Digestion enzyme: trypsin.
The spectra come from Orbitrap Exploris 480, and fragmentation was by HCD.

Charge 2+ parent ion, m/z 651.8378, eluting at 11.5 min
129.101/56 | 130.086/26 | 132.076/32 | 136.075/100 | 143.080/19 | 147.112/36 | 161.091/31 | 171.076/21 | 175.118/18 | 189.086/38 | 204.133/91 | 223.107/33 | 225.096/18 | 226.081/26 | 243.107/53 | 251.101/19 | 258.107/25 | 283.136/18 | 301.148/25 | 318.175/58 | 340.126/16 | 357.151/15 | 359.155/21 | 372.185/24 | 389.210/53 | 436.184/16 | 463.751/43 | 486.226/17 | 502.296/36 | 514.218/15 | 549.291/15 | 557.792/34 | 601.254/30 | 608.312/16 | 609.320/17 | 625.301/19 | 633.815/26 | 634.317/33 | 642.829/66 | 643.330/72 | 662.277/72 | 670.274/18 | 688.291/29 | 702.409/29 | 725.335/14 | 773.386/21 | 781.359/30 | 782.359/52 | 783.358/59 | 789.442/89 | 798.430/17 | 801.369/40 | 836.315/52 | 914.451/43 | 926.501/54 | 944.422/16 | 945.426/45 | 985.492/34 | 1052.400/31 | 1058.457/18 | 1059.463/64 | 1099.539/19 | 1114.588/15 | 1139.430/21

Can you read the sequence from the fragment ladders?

Given a precursor m/z of 651.8378 and a charge of 2+, the neutral mass equals 1301.661 Da.

The y series goes from the C-terminus, and its starting value is water plus a proton (19.018):
y1 147.112: +128.094 = K
y2 204.133: +57.021 = G
y3 318.175: +114.042 = N
y4 389.210: +71.035 = A
y5 502.296: +113.086 = L/I
y7 702.409: +200.113 = a gap (could be L/I + S, or T + V, in either order)
y8 789.442: +87.033 = S
y9 926.501: +137.059 = H
y11 1114.588: +188.087 = a gap (could be S + T, in either order)
Remainder from the last y ion to MH+: 188.08 = a gap (could be G + M, or S + T, in either order)

b series from the N-terminal end, starting value H+ (1.007):
b2 189.086: +188.079 = a gap (could be G + M, or S + T, in either order)
b? 514.218: +325.132 = a gap (residues unknown)
b? 601.254: +87.036 = S
b? 688.291: +87.037 = S
b? 801.369: +113.078 = L/I
b? 914.451: +113.082 = L/I
b? 985.492: +71.041 = A
b? 1099.539: +114.047 = N
Gap between the last b ion and the whole peptide (MH+, less water): 185.12 = a gap (could be G + K, in either order)

So far the sequence reads [188.079 Da][188.087 Da]HSSLLANGK, with masses in place of the unread parts. L = Leu or Ile.

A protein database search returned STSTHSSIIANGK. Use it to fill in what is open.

Gap 188.079 -> ST (188.080)
Gap 188.087 -> ST (188.080)
Peptide mass: 1301.658 Da (calculated).

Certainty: 99%
Ions assigned:
ion	m/z
y1-H2O+	129.10
y1-NH3+	130.09
y1+	147.11
a2+	161.09
b2-H2O+	171.08
b2+	189.09
y2+	204.13
internal HS	225.10
internal ANG	243.11
b3-H2O+	258.11
y3-NH3+	301.15
y3+	318.18
b4-H2O+	359.16
y4-NH3+	372.19
y4+	389.21
y9++	463.75
a5+	486.23
y5+	502.30
b5+	514.22
y11++	557.79
b6+	601.25
y12++	608.31
prec-H2O++	642.83
prec-H2O++ isotope	643.33
b7-H2O+	670.27
b7+	688.29
y7+	702.41
b8-H2O+	783.36
y8+	789.44
b8+	801.37
b9+	914.45
y9+	926.50
b10+	985.49
b11+	1099.54
y11+	1114.59